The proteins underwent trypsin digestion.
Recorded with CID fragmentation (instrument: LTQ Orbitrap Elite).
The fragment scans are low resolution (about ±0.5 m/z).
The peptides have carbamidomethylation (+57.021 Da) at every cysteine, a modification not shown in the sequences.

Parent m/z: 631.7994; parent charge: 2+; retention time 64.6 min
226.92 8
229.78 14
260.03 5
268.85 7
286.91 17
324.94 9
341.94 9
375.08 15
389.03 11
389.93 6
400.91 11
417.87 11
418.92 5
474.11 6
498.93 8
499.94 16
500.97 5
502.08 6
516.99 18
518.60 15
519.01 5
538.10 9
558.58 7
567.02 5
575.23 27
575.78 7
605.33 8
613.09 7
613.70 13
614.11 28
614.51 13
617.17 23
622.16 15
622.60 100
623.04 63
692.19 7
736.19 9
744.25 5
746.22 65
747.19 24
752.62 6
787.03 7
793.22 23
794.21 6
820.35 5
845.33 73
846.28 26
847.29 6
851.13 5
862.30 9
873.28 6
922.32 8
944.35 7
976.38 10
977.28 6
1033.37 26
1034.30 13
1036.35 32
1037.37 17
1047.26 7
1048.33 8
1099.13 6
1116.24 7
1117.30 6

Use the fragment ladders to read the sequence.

With m/z 631.7994 and charge 2+, the precursor has a neutral mass of 1261.584 Da.

Reading the y ions from the C-terminus, with water plus a proton (19.018) as the start:
y2 260.03: +241.01 = a gap that could be K/Q + L/I
y3 389.03: +129.00 = E
y4 502.08: +113.05 = L/I
y5 617.17: +115.09 = D
y6 746.22: +129.05 = E
y7 845.33: +99.11 = V
y8 976.38: +131.05 = M
y9 1033.37: +56.99 = G
Last y ion to MH+: 229.22 = a gap that could be D + N, or K/Q + T

Take a proton (1.007) as the start and read the b series from the N-terminus:
b2 229.78: +228.77 = a gap that could be D + N, or K/Q + T
b3 286.91: +57.13 = G
b4 417.87: +130.96 = M
b5 516.99: +99.12 = V
b? 1116.24: +599.25 = unidentified residues
Step from the final b ion to the whole peptide (MH+ - H2O): 128.34 = K/Q

Across the two ladders, b 1116.24 to the complement of y 260.03: 112.67 = L/I

The steps fix [228.77 Da]GMVEDLEL(K/Q), where a mass stands for residues that they leave open. L stands for leucine or isoleucine, which have the same mass.

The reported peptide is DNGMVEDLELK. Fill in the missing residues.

The gap of 228.77 is DN, calculated 229.070.
Peptide mass: 1261.586 Da (calculated).

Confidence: very strong
Ions assigned: 229.78 (b2), 260.03 (y2), 268.85 (b3-H2O), 286.91 (b3), 389.03 (y3), 400.91 (b4-NH3), 417.87 (b4), 499.94 (b5-NH3), 500.97 (b5-NH3 isotope), 502.08 (y4), 516.99 (b5), 617.17 (y5), 622.60 (parent-H2O^2+), 746.22 (y6), 747.19 (y6 isotope), 845.33 (y7), 846.28 (y7 isotope), 976.38 (y8), 977.28 (y8 isotope), 1033.37 (y9), 1034.30 (y9 isotope), 1116.24 (b10), 1117.30 (b10 isotope)